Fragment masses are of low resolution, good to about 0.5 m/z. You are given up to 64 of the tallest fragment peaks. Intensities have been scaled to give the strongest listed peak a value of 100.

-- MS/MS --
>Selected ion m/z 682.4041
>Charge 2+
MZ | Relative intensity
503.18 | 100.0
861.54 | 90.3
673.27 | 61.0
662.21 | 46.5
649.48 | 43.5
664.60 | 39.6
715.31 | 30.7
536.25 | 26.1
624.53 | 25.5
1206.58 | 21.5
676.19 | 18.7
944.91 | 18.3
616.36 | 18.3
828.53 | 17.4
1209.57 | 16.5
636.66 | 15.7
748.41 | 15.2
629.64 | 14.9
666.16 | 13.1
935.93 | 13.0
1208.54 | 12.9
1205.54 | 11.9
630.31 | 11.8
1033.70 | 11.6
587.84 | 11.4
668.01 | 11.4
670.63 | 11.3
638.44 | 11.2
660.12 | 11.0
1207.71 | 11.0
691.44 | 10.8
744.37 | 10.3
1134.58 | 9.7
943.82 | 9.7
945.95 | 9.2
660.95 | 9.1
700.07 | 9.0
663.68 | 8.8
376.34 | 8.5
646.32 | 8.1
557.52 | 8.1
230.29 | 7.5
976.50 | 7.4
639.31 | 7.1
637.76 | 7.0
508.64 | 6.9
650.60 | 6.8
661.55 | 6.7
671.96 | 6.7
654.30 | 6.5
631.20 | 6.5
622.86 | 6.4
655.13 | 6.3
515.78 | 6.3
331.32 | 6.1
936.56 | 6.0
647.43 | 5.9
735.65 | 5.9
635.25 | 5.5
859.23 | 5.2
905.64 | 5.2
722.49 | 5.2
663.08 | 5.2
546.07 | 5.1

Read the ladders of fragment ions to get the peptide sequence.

The neutral mass calculated from the precursor m/z 682.4041 and charge 2+ is 1362.794 Da.

Reading the y ions from the C-terminus, with water plus a proton (19.018) as the start:
y1 376.34: +357.32 = K(+229.16)
y2 536.25: +159.91 = C(+57.02)
y3 649.48: +113.23 = L/I
y4 748.41: +98.93 = V
y5 861.54: +113.13 = L/I
y6 976.50: +114.96 = D
y7 1033.70: +57.20 = G
Between the last y ion and the whole peptide (MH+): 330.10 = T with the terminal +229.16

Start at 1.007 (a proton) and follow the b series from the N-terminus:
b1 331.32: +330.31 = T with the terminal +229.16
b3 503.18: +171.86 = a gap (could be A + T, or D + G, in either order)
b4 616.36: +113.18 = L/I
b5 715.31: +98.95 = V
b6 828.53: +113.22 = L/I
Beyond the last b ion, up to the whole peptide (MH+, less water): 517.26 = a gap (could be C(+57.02) + K(+229.16), in either order)

So the match is (+229.16)-TGDLVLC(+57.02)K(+229.16), and its mass works out to 1362.795 Da. The ladders do not distinguish L from I.

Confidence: 0.99
Assigned peaks: y1 376.34, y2 536.25, y3 649.48, y4 748.41, y5 861.54, y6 976.50, y7 1033.70, b1 331.32, b3 503.18, b4 616.36, b5 715.31, b6 828.53, precursor-H2O(2+) 673.27, y3 iso1 650.60